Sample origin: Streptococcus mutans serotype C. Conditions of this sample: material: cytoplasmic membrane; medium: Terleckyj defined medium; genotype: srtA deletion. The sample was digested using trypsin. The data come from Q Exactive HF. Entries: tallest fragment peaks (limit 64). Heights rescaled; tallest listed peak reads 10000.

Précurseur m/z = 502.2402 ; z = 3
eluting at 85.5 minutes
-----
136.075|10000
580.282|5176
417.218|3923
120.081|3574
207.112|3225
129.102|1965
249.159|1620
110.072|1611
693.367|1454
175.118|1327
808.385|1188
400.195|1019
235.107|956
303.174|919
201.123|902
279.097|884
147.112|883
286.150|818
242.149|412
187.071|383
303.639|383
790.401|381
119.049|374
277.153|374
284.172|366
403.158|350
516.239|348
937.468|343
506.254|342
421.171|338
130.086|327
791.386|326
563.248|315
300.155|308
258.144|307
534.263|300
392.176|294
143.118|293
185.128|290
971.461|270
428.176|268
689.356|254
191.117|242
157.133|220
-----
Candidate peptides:
1. SFEGLYDLYNQR 0.99
Modified residues: none
Elemental formula: C68H97N17O22
Matched intensity: 78%
Source protein: Peptide chain release factor 3 (prfC, Q8DV91)
Position in protein: 175-186
Measured neutral mass: 1503.699 Da
Order not fixed by the main ion series: S1-F2, E3-G4
Peak annotations: imm F at 120.081, imm Y at 136.075, y1+ at 175.118, internal EG at 187.071, a2+ at 207.112, b2+ at 235.107, internal LY-CO at 249.159, internal LY at 277.153, internal YD at 279.097, y2-NH3+ at 286.150, internal EGL at 300.155, y2+ at 303.174, y3-NH3+ at 400.195, b4-H2O+ at 403.158, y3+ at 417.218, b4+ at 421.171, b5-H2O+ at 516.239, y4-NH3+ at 563.248, y4+ at 580.282, y5+ at 693.367, y6+ at 808.385, y7+ at 971.461